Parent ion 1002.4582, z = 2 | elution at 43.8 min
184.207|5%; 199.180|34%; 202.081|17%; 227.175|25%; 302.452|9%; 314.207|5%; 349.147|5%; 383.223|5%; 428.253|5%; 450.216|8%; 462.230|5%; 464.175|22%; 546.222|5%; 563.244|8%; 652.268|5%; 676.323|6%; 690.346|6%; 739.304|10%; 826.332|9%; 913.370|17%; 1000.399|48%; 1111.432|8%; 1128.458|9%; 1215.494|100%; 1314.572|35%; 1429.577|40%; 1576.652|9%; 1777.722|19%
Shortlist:
* IISNFDVSQSSSSSDESSK, 99%
Modified residues: none
Elemental formula: C81H130N22O37
Matched intensity: 92%
Protein match: Uncharacterized protein (A0A7M7GBE6)
Taxon: Nasonia vitripennis
Assigned peaks:
450.216: y4
652.268: y6 +SD
739.304: y7 +S
826.332: y8 +S
913.370: y9 +S
1000.399: y10 +S
1128.458: y11 +Q
1215.494: y12 +S
1314.572: y13 +V
1429.577: y14 +D
1576.652: y15 +F
1777.722: y17 +SN
227.175: b2 +II
314.207: b3 +S
428.253: b4 +N
690.346: b6 +FD
1111.432: y11-NH3
199.180: a2
202.081: int(SN)
349.147: int(SNF)
462.230: int(ISNF)
464.175: int(SNFD)

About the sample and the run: This one is from Nasonia vitripennis. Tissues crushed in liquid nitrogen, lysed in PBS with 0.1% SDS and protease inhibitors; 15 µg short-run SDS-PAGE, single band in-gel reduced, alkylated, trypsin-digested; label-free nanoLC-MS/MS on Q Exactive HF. Protease for the digest: trypsin. Acquired on Q Exactive HF.